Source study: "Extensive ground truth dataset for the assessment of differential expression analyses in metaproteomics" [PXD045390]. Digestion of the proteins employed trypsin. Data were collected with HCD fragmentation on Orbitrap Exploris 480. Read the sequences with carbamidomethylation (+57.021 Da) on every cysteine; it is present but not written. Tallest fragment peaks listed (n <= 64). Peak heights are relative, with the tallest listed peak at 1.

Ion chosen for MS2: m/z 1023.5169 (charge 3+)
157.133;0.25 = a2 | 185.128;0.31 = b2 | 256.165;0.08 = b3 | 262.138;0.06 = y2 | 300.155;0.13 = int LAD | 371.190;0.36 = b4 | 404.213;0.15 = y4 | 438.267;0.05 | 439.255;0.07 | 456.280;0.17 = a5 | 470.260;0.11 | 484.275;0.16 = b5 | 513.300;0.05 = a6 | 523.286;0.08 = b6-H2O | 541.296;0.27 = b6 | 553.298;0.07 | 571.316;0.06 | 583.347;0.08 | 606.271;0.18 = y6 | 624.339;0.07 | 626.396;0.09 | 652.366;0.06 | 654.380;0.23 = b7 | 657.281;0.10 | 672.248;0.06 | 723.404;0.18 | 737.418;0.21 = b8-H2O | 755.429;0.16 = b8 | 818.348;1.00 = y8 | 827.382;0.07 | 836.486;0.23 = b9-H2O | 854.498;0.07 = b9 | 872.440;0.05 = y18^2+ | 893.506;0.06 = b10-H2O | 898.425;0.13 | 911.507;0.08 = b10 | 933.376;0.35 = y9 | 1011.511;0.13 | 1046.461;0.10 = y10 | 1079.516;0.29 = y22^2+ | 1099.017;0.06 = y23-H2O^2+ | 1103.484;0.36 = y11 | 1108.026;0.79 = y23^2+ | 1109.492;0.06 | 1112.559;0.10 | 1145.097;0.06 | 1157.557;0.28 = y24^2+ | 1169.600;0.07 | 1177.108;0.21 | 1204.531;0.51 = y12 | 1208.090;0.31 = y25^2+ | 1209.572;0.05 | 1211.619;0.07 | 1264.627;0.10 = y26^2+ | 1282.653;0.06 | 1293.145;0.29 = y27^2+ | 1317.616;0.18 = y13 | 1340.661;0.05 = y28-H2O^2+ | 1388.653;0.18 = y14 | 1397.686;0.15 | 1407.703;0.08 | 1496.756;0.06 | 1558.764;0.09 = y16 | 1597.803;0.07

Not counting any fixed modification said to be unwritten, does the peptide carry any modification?
None.

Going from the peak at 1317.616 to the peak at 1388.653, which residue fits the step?
The separation is 71.037, consistent with alanine (A) at residue mass 71.037.

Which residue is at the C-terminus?
It is lysine (K).

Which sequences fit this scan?
1. ALADLGLTVGPSDDGKGLAITGIDPDSDAADK (confidence 99%)

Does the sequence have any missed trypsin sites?
1, namely after K16.

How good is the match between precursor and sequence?
The m/z should be 1023.5138 in theory, so the error is +3.0 ppm.